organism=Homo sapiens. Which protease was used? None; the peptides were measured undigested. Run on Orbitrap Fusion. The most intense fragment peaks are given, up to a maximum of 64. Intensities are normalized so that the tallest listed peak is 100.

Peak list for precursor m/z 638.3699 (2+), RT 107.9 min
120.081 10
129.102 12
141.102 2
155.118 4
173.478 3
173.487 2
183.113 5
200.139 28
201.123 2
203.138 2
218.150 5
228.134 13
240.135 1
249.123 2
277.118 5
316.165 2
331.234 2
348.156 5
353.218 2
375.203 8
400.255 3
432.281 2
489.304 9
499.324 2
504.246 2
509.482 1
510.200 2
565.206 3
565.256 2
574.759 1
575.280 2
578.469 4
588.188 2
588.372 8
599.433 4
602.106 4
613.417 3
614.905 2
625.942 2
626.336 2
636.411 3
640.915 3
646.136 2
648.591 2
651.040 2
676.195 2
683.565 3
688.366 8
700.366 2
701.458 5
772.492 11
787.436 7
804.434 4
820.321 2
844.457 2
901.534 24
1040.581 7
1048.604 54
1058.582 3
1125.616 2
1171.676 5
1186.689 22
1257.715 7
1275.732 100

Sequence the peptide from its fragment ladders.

The precursor ion (m/z 638.3699, charge 2+) has a neutral mass of 1274.725 Da.

y ladder, starting at 19.018 for water plus a proton, read from the C-terminus:
y2 218.150: +199.132 = tentatively A + K, order unknown
y3 331.234: +113.084 = L/I
y4 432.281: +101.047 = T
y5 489.304: +57.023 = G
y6 588.372: +99.068 = V
y7 701.458: +113.086 = L/I
y8 772.492: +71.034 = A
y9 901.534: +129.042 = E
y10 1048.604: +147.070 = F
From the last y ion to the whole peptide (MH+): 227.13 = tentatively A + R, or L/I + N, or Q + V, order unknown

In the b series, reading runs from the N-terminus and begins at a proton (1.007):
b2 228.134: +227.127 = tentatively A + R, or L/I + N, or Q + V, order unknown
b3 375.203: +147.069 = F
b4 504.246: +129.043 = E
b5 575.280: +71.034 = A
b6 688.366: +113.086 = L/I
b7 787.436: +99.070 = V
b8 844.457: +57.021 = G
b10 1058.582: +214.125 = tentatively L/I + T, order unknown
b11 1186.689: +128.107 = K
From: last b ion; to: whole peptide (MH+ - H2O); difference: 71.03 = A

Reading, N- to C-terminus: (227.127 Da)FEALVGTLKA (unresolved stretches are given as masses). Any L could be I.

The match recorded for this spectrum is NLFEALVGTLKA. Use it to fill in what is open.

227.127 Da is NL, whose residues add up to 227.127.
The peptide's calculated mass is 1274.723 Da.

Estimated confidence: almost certain, 99%
Peak labels: 120.08 is Imm-F, 200.14 is a2, 201.12 is y2-NH3, 218.15 is y2, 228.13 is b2, 249.12 is internal-FE-CO, 277.12 is internal-FE, 331.23 is y3, 348.16 is internal-FEA, 375.20 is b3, 400.26 is internal-GTLK, 432.28 is y4, 489.30 is y5, 504.25 is b4, 575.28 is b5, 588.37 is y6, 688.37 is b6, 701.46 is y7, 772.49 is y8, 787.44 is b7, 844.46 is b8, 901.53 is y9, 1040.58 is b10-H2O, 1048.60 is y10, 1058.58 is b10, 1186.69 is b11, 1275.73 is precursor